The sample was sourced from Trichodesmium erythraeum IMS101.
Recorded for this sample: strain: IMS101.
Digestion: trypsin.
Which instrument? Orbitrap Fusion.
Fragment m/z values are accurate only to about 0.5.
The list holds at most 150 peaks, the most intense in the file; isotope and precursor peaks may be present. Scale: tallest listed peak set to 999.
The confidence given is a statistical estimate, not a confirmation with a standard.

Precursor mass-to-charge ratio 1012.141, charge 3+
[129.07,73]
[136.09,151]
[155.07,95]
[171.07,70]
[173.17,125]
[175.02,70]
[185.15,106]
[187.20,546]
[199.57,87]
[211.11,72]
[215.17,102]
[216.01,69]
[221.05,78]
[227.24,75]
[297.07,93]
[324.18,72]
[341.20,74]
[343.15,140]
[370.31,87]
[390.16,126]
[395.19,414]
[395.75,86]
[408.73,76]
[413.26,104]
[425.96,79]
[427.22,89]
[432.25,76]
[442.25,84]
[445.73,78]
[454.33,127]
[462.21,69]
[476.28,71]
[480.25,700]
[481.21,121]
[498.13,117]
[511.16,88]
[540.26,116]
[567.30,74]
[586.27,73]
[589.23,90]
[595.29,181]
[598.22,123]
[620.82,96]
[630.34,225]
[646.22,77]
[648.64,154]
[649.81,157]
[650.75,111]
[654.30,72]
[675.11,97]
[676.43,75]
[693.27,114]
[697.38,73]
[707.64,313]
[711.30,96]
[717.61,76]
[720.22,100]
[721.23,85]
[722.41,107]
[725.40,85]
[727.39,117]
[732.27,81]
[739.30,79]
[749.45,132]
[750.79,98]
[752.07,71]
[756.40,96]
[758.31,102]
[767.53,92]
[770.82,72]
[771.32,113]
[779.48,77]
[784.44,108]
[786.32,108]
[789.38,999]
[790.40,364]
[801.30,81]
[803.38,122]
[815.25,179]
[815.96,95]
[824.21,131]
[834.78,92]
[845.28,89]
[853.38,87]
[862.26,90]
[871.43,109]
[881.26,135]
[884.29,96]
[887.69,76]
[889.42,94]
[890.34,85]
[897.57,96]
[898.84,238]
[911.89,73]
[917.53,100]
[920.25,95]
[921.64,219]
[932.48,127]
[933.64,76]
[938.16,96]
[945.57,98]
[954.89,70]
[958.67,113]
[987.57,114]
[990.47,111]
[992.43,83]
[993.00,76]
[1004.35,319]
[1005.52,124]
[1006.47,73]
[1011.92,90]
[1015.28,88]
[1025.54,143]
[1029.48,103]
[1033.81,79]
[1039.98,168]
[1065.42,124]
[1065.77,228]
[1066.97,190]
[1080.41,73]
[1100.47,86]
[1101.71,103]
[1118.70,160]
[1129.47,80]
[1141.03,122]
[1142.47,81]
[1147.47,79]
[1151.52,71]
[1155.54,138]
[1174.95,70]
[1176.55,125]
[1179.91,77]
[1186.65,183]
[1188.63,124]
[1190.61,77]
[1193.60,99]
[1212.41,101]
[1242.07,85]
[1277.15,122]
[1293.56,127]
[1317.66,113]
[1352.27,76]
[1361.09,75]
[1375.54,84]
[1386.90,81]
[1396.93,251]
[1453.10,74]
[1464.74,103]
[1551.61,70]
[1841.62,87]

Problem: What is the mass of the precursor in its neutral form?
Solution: Result 3033.401 Da; calc: (m/z − 1.00728) × 3.

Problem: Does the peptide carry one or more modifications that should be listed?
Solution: Nope.

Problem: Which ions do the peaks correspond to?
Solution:
- y1, 175.02
- y3, 343.15
- y4, 480.25
- y5, 595.29
- y7, 789.38
- y7 2+, 395.19
- y8 2+, 445.73
- y9, 1004.35
- y11, 1188.63
- y12, 1317.66
- y13, 1464.74
- y15 2+, 871.43
- y19 2+, 1118.70
- y20 2+, 1174.95
- b2, 215.17
- b12, 1293.56
- b14 2+, 786.32
- y4-H2O, 462.21
- b5-H2O, 442.25
- a2, 187.20
- a5, 432.25
- imm(Y), 136.09
- y4 isotope, 481.21
- y7 isotope, 790.40
- y9 isotope, 1005.52

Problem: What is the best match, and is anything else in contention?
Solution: TISTGPELESDYYNFEALNTPPDHPAR (0.99)